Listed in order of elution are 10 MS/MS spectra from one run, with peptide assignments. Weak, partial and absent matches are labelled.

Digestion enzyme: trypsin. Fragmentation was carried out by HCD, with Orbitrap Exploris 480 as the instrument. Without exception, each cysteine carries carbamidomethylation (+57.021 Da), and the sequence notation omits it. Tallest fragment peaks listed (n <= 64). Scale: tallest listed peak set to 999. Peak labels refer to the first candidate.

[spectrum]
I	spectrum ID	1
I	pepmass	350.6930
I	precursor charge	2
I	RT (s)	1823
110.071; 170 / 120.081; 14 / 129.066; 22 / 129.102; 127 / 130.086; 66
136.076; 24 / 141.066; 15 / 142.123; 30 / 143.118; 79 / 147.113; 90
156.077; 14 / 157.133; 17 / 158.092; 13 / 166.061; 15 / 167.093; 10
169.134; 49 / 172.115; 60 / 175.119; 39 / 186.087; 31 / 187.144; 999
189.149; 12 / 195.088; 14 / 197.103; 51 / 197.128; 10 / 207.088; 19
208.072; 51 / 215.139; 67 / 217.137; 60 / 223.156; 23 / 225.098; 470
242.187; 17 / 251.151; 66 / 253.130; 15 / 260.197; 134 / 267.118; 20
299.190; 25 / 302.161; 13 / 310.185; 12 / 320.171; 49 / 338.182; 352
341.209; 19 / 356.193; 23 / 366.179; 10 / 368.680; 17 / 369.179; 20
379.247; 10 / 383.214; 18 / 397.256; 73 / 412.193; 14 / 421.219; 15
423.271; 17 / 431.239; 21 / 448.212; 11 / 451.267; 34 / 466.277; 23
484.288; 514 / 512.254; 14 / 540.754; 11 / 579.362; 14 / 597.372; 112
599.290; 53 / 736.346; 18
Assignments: none made
Peptide call: no peptide assigned
Neutral mass: 699.371 Da

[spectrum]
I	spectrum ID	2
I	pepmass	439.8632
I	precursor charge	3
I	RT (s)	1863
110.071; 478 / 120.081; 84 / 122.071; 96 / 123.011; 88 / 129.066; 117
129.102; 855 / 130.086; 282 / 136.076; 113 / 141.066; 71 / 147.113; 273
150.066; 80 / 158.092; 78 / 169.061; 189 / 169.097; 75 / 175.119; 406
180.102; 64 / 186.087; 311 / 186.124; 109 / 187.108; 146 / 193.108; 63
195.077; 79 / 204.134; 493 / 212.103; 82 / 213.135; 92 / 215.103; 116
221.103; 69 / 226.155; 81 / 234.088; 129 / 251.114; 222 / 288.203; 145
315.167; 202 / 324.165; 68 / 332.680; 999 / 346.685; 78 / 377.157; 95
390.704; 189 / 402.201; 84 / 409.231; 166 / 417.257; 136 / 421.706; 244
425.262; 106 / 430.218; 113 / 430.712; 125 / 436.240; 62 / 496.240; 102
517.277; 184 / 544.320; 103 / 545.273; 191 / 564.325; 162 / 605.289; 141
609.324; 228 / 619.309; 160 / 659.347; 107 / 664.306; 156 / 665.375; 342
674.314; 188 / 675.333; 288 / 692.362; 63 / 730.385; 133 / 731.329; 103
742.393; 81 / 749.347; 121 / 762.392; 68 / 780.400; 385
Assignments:
y1+ +R 175.12
y5+ 605.29
y1-NH3+ 158.09
immonium H 110.07
Peptide call: IM[+15.9949]DEAHTEAER
Confidence: uncertain
Close rivals: n/a
Neutral mass: 1316.568 Da

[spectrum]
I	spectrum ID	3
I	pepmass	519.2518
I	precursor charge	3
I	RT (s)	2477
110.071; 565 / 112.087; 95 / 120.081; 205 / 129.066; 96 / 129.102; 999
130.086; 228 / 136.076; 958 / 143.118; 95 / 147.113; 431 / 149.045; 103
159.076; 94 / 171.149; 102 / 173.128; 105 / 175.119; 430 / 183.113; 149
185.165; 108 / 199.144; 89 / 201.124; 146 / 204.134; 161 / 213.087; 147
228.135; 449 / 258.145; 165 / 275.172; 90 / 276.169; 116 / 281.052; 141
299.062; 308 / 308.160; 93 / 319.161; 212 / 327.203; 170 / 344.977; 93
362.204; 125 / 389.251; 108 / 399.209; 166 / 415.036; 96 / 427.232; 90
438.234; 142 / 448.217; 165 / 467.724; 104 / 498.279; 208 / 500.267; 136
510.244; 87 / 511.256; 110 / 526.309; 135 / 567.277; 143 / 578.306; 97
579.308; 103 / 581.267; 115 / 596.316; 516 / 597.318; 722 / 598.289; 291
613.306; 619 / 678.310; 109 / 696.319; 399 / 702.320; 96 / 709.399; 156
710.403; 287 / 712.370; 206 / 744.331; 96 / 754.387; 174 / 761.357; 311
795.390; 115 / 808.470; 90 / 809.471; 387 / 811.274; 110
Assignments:
y1+ +K 147.11
y2+ +Q 275.17
y3+ +Y 438.23
y4+ +E 567.28
y5+ +E 696.32
y6+ +V 795.39
b5+ 598.29
b6+ +Y 761.36
y1-H2O+ 129.10
y1-NH3+ 130.09
y2-NH3+ 258.15
y5-H2O+ 678.31
b5-NH3+ 581.27
b6-NH3+ 744.33
immonium R-NH3 112.09
immonium Y 136.08
Peptide call: NTRPEYVEEYQK
Confidence: secure
Close rivals: n/a
Mods: none
Neutral mass: 1554.734 Da
Further peaks fit a co-eluting peptide: GAVVLPHGTGK [z=2] - b2+ 129.07, y2+ 204.13, b3+ 228.14, b4+ 327.20, y4+ 362.20, y6+ 596.32, y7+ 709.40, y8+ 808.47

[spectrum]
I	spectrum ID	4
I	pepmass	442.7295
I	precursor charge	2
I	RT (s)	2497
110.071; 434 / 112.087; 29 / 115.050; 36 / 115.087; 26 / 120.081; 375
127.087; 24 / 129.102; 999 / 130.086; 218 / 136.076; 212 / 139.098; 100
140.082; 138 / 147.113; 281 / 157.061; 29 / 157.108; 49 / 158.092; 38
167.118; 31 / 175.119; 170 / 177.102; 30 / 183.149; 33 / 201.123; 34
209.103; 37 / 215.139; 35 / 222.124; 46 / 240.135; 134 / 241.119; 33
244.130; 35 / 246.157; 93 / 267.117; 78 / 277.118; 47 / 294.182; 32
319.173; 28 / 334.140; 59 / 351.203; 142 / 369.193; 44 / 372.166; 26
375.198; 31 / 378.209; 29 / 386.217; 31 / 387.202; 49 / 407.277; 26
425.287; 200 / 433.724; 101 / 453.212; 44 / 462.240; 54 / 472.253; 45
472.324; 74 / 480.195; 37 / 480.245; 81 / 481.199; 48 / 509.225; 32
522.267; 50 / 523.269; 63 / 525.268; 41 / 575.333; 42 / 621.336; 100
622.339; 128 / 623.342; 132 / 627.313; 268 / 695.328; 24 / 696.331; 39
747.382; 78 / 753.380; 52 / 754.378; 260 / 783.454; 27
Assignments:
y1+ +K 147.11
y2+ +F 294.18
y3+ +G 351.20
y4+ +E 480.25
y5+ +F 627.31
y6++ +K 378.21
y1-H2O+ 129.10
y1-NH3+ 130.09
b2-H2O+ 240.14
b2-NH3+ 241.12
b3-H2O+ 387.20
precursor-H2O++ 433.72
int(FEG) 334.14
immonium F 120.08
Peptide call: EKFEGFK
Confidence: probable
Close rivals: n/a
Mods: none
Neutral mass: 883.444 Da

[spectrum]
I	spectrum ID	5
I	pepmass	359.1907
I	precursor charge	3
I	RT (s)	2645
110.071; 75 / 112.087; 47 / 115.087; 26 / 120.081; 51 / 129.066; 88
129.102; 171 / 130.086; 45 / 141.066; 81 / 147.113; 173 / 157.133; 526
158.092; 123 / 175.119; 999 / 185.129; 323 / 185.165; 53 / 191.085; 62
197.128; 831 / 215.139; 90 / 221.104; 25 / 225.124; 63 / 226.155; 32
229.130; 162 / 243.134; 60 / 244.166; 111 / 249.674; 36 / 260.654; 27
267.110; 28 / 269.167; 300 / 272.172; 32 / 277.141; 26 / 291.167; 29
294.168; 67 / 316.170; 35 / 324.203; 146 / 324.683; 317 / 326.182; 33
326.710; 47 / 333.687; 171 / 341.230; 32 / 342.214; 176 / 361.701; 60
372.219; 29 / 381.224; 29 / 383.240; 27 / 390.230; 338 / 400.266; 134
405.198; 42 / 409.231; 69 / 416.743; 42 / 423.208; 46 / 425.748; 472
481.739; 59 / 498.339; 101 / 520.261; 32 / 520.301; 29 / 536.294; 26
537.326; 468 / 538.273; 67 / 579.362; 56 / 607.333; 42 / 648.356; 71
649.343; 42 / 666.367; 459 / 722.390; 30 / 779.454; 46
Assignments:
y1+ +R 175.12
y7++ 481.74
b2+ +LE 243.13
y1-NH3+ 158.09
b2-H2O+ 225.12
a2+ 215.14
immonium R-NH3 112.09
Peptide call: LEELEMRR
Confidence: probable
Close rivals: n/a
Mods: none
Neutral mass: 1074.550 Da

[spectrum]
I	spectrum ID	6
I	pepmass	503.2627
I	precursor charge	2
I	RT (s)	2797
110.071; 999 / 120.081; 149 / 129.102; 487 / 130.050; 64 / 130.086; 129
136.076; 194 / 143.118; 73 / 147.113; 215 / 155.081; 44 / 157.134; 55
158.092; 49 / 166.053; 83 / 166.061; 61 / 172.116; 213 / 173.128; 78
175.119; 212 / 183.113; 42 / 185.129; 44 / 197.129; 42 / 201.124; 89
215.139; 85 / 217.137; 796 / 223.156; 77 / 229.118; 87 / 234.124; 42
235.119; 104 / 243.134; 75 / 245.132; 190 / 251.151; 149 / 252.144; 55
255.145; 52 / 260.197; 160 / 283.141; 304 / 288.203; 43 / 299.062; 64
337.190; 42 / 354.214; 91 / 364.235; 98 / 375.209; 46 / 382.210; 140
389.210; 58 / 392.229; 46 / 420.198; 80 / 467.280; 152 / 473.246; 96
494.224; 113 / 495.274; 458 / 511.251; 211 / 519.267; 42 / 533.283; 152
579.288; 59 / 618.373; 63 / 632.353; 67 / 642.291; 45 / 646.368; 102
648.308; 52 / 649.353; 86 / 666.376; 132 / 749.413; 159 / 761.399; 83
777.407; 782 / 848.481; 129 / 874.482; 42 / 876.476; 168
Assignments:
y1+ +R 175.12
y3+ +MN 420.20
y4+ +L 533.28
y5+ +L 646.37
y6+ +D 761.40
y7+ +L 874.48
b2+ +ML 245.13
b4+ +DL 473.25
y1-NH3+ 158.09
a2+ 217.14
Peptide call: MLDLLMNR
Confidence: probable
Close rivals: n/a
Mods: none
Neutral mass: 1004.511 Da

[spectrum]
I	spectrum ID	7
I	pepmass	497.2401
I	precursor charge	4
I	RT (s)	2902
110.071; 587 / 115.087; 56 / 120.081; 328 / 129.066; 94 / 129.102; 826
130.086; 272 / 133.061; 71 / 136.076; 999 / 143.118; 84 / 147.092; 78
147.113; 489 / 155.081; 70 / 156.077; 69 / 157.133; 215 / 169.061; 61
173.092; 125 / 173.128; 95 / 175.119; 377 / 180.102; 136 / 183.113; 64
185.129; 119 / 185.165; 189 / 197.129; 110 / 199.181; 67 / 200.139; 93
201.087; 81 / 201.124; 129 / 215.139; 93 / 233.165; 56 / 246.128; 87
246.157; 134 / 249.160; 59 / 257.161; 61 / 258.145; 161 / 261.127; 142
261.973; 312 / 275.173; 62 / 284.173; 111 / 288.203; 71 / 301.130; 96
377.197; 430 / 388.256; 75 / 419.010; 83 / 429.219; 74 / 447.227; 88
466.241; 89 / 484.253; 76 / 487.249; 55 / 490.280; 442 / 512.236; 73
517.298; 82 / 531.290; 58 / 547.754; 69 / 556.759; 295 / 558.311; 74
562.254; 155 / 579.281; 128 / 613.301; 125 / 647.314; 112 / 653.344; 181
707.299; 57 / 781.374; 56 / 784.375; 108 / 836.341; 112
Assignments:
y1+ +K 147.11
y2+ +H 284.17
y4+ +AE 484.25
y5+ +Y 647.31
y6+ +H 784.38
y9++ +AEQ 556.76
y10++ +L 613.30
b2+ +LM[+15.9949] 261.13
b4+ +SV 447.23
b5+ +D 562.25
y1-H2O+ 129.10
y1-NH3+ 130.09
y4-H2O+ 466.24
y8-H2O++ 512.24
y9-H2O++ 547.75
b2-CH4SO+ 197.13
b4-H2O+ 429.22
immonium H 110.07
immonium Y 136.08
Peptide call: LM[+15.9949]SVDQALAEQHYAEHK
Confidence: secure
Close rivals: n/a
Mods: oxidation on M2
Neutral mass: 1984.931 Da

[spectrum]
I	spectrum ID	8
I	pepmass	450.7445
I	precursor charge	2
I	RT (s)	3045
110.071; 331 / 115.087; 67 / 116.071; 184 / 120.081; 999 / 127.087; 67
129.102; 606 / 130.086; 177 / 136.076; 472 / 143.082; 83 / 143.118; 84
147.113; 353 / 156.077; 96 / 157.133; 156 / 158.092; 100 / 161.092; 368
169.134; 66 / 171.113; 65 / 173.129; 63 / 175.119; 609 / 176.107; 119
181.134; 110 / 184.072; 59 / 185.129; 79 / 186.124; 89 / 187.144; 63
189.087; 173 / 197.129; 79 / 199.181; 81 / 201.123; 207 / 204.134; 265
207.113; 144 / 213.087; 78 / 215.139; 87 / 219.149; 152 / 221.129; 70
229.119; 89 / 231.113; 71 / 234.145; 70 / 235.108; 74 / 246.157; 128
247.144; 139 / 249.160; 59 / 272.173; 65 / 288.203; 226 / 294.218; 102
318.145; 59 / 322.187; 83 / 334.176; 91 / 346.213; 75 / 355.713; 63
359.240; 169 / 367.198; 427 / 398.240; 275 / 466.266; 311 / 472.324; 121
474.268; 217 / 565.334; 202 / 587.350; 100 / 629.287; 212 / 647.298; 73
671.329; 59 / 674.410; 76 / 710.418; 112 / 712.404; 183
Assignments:
y1+ +K 147.11
y2+ +G 204.13
y3+ +Y 367.20
y4+ +V 466.27
y5+ +V 565.33
y6+ +F 712.40
b2+ +TS 189.09
y1-H2O+ 129.10
y1-NH3+ 130.09
y2-H2O+ 186.12
b3-H2O+ 318.15
a2+ 161.09
int(SFV) 334.18
int(FVV) 346.21
immonium F 120.08
immonium Y 136.08
Peptide call: TSFVVYGK
Confidence: secure
Close rivals: n/a
Mods: none
Neutral mass: 899.474 Da

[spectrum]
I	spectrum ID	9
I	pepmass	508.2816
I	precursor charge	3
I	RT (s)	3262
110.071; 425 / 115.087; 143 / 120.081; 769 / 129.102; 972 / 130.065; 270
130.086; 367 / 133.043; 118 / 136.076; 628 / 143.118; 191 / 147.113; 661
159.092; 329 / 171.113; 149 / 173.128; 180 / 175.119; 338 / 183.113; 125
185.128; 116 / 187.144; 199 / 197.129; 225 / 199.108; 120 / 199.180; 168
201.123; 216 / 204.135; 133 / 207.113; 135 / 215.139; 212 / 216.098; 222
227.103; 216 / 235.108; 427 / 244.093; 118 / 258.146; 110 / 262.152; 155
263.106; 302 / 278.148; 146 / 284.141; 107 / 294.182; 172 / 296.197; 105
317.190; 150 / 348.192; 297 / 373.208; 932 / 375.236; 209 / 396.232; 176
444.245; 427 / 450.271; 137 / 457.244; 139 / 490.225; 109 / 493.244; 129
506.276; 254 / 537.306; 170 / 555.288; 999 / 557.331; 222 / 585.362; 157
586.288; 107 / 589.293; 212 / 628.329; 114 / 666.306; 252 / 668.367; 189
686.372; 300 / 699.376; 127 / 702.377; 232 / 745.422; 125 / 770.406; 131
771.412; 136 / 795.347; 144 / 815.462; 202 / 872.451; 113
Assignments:
y1+ +K 147.11
y3+ +PE 373.21
y4+ +A 444.25
y5+ +I 557.33
y6+ +E 686.37
y7+ +W 872.45
y1-H2O+ 129.10
y1-NH3+ 130.09
y2-H2O+ 258.15
y6-H2O+ 668.37
b4-NH3+ 450.27
b5-NH3+ 537.31
b6-H2O++ 317.19
immonium W 159.09
Peptide call: QLKPSPWEIAPEK
Confidence: secure
Close rivals: n/a
Mods: none
Neutral mass: 1521.823 Da
Further peaks fit a co-eluting peptide: NEALEYFK [z=2] - b2+ 244.09, y2+ 294.18, y3+ 457.24, y4+ 586.29, y5+ 699.38, y6+ 770.41

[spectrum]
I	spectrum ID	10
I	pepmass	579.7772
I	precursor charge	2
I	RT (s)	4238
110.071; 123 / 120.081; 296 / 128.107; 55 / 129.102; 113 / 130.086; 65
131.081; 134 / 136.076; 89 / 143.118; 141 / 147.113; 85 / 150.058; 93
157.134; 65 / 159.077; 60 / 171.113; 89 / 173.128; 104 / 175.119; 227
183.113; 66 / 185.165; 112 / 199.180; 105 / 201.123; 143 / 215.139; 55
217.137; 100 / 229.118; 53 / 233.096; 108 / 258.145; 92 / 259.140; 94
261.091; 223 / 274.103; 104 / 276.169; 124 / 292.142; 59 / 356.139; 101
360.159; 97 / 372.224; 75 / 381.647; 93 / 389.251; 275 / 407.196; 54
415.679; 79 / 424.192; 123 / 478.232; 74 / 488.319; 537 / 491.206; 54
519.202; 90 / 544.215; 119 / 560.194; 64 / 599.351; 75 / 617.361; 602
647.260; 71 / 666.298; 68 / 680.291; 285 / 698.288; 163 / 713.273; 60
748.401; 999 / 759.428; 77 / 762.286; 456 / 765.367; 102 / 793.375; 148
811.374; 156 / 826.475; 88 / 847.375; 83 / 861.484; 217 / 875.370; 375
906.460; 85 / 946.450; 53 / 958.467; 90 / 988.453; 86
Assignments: none made
Peptide call: unknown
Neutral mass: 1157.540 Da